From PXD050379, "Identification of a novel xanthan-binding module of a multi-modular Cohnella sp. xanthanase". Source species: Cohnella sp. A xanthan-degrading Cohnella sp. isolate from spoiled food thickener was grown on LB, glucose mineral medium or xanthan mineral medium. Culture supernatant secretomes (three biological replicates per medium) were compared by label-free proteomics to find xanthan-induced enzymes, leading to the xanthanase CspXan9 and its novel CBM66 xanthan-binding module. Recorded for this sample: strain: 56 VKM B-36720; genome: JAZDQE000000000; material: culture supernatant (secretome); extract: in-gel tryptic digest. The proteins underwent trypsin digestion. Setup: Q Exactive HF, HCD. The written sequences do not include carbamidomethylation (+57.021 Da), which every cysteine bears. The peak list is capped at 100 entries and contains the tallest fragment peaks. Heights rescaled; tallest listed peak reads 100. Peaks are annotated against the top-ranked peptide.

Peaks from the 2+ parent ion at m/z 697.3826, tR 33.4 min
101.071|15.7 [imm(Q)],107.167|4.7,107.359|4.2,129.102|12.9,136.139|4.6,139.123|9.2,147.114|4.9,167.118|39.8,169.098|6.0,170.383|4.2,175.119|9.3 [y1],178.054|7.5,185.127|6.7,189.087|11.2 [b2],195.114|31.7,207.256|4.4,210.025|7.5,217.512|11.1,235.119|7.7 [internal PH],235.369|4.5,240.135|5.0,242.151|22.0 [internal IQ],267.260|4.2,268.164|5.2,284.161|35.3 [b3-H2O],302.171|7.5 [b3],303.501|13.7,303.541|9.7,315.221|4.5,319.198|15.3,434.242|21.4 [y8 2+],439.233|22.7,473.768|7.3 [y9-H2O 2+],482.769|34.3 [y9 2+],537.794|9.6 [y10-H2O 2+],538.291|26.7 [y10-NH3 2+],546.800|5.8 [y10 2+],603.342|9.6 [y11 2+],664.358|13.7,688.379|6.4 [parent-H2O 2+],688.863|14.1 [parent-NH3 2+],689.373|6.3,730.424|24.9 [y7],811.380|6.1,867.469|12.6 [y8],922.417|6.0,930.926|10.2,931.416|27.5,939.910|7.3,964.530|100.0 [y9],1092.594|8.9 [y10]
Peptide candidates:
- STIQPHGGTLINR (prob. 0.99)
Elemental formula: C59H100N20O19
Mass error: +2.4 ppm
Intensity explained: 55%
Backbone bonds with an ion: 6 of 12
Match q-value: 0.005
Protein: Sulfate adenylyltransferase (sat, A0ABT6T9I5)
Residues: 2-14
Precursor neutral mass: 1392.751 Da
Order taken from the database: S1-T2, G7-N12